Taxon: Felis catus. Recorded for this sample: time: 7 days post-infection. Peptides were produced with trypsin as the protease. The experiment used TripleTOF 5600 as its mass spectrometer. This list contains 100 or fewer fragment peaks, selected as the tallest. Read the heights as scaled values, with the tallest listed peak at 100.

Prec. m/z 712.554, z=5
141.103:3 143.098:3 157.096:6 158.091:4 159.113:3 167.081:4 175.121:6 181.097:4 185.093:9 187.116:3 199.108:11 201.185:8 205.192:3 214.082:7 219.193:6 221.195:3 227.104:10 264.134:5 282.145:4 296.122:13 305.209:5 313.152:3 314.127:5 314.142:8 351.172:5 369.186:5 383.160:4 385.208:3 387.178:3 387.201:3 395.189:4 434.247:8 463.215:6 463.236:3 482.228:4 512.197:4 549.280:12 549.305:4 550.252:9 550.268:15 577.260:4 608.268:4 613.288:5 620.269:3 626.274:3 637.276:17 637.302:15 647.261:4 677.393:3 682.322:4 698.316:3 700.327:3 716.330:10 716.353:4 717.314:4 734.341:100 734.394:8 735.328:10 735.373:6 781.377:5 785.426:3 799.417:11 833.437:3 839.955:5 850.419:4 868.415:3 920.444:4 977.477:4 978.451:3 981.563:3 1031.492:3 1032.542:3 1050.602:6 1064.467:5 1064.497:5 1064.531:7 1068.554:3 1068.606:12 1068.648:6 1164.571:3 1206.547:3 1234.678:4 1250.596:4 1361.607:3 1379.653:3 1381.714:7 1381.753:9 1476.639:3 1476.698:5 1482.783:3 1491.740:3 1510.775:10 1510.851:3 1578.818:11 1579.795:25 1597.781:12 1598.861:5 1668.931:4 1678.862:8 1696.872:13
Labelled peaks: 175.121 [y1 +R]; 550.252 [y6]; 637.302 [y7 +S]; 734.341 [y8 +P]; 920.444 [y10 +SV]; 977.477 [y11 +G]; 1064.497 [y12 +S]; 1250.596 [y14 +SV]; 1379.653 [y15 +E]; 1476.698 [y16 +P]; 434.247 [b1 +(+304.21)-E]; 549.280 [b2 +D]; 981.563 [b3 +K(+304.21)]; 1068.606 [b4 +S]; 1381.753 [b7 +PSE]; 1510.775 [b8 +E]; 799.417 [b9++ +S]; 1696.872 [b10 +V]; 158.091 [y1-NH3]; 620.269 [y7-NH3]; 716.330 [y8-H2O]; 717.314 [y8-NH3]; 1361.607 [y15-H2O]; 1050.602 [b4-H2O]; 1234.678 [b6-H2O]; 1579.795 [b9-H2O]; 1678.862 [b10-H2O]; 839.955 [b10-H2O++]; 1482.783 [a8]; 157.096 [internal SP-CO]; 167.081 [internal SP-H2O]; 181.097 [internal PT-H2O]; 185.093 [internal SP]; 199.108 [internal PT]; 227.104 [internal PE]; 385.208 [internal SVPT]
Suggested sequence: (+304.21)-EDK(+304.21)SPSEESVPTTSPESVSGSVPSSGSSGR (99%)
Chemical formula: C132[13C]14H240N40[15N]2O60
Theoretical neutral mass: 3557.7430 Da
Backbone bonds with an ion: 18 of 29
Residues the ladder does not order: P5-E7, P11-S14, S17-V18, S21-V22, S25-G29